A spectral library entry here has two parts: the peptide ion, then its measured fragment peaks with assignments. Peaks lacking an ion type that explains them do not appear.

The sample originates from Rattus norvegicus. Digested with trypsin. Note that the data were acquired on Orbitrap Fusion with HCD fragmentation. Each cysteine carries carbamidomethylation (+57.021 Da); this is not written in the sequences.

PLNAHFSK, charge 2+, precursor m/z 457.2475
(110.071, 0.108) immonium H, (120.081, 0.359) immonium F
(129.102, 0.263) y1-H2O, (130.086, 0.208) y1-NH3
(147.113, 0.443) y1, (183.149, 1.000) a2
(211.144, 0.236) b2, (234.145, 0.192) y2
(285.135, 0.106) int(HF), (323.146, 0.157) int(NAH)
(325.189, 0.086) b3, (381.214, 0.177) y3
(384.197, 0.054) b7++, (396.224, 0.096) b4
(436.230, 0.112) int(LNAH), (448.245, 0.068) precursor-H2O++
(448.737, 0.096) precursor-NH3++, (470.215, 0.111) int(NAHF)
(505.290, 0.106) a5, (518.273, 0.189) y4
(533.282, 0.134) b5, (589.311, 0.147) y5
(680.352, 0.062) b6, (685.342, 0.070) y6-H2O
(703.352, 0.894) y6, (798.430, 0.063) y7-H2O
(816.436, 0.591) y7
Estimated probability: 0.99